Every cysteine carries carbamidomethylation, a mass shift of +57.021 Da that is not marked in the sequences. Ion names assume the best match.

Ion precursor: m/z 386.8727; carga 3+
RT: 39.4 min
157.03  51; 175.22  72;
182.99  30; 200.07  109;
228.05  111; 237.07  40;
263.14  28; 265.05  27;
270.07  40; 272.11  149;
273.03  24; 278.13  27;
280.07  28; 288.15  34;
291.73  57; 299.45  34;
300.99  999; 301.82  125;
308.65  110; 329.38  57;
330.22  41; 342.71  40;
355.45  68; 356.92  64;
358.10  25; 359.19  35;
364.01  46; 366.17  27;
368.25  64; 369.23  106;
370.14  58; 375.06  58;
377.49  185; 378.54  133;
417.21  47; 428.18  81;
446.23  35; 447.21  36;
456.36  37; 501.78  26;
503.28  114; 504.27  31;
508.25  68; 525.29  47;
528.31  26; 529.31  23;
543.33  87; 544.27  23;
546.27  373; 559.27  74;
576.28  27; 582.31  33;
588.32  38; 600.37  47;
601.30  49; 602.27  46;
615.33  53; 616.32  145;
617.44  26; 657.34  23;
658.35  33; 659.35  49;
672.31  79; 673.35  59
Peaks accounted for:
| m/z | ion |
|---|---|
| 175.22 | y1 |
| 288.15 | y2 |
| 359.19 | y3 |
| 446.23 | y4 |
| 543.33 | y5 |
| 272.11 | y5^2+ |
| 600.37 | y6 |
| 300.99 | y6^2+ |
| 501.78 | y10^2+ |
| 559.27 | b5 |
| 616.32 | b6 |
| 308.65 | b6^2+ |
| 428.18 | b4 or y4-H2O |
| 544.27 | y5 isotope |
| 617.44 | b6 isotope |
First choice: RGVDMGPSAIR (prob. 99%)
PTMs: none; Chemical formula: C47H83N17O15S; Error: -1.1 ppm; Explained intensity: 39%; Species: Thermaerobacillus caldiproteolyticus

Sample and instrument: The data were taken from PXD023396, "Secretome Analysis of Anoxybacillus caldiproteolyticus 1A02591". The sample originates from Thermaerobacillus caldiproteolyticus. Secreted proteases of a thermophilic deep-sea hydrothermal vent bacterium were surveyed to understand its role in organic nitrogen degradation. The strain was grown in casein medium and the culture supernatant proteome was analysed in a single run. Recorded for this sample: strain: 1A02591; material: culture supernatant (secretome); medium: casein medium (0.3% casein, 0.2% yeast extract, artificial seawater, pH 7.5); time: 12 h growth at 55°C; extract: TCA/acetone precipitated proteins, trypsin digest; genome: JAEILW000000000. Digestion enzyme: trypsin. MS instrument: LTQ Orbitrap Elite | fragmentation: CID. Expect fragment mass errors of up to 0.5 m/z.